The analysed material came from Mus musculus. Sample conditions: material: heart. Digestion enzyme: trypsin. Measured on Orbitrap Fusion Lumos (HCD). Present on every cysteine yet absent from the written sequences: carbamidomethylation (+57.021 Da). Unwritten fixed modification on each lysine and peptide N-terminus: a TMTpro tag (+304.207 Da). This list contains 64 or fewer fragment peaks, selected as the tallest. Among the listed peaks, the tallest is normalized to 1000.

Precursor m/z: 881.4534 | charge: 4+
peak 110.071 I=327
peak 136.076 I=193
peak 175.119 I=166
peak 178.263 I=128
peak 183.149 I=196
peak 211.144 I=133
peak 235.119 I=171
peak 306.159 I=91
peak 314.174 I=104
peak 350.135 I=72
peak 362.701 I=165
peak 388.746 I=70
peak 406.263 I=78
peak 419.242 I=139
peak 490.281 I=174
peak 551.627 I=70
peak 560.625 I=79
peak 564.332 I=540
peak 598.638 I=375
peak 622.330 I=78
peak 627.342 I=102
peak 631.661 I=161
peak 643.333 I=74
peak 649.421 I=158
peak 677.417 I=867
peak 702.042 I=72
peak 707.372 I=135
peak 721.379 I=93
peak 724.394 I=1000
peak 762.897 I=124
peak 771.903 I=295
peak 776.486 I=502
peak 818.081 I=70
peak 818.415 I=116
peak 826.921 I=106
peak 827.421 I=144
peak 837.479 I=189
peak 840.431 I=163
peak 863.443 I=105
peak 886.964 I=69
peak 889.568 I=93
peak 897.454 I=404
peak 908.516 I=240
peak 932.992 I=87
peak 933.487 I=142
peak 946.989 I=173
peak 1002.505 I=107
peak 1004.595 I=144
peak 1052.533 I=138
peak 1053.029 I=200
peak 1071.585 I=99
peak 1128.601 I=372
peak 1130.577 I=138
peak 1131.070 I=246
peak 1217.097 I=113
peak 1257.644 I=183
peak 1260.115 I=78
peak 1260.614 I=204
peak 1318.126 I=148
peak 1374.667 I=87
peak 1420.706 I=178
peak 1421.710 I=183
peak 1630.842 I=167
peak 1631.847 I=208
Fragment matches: -
Top candidate: no peptide assigned
Measured neutral mass: 3521.784 Da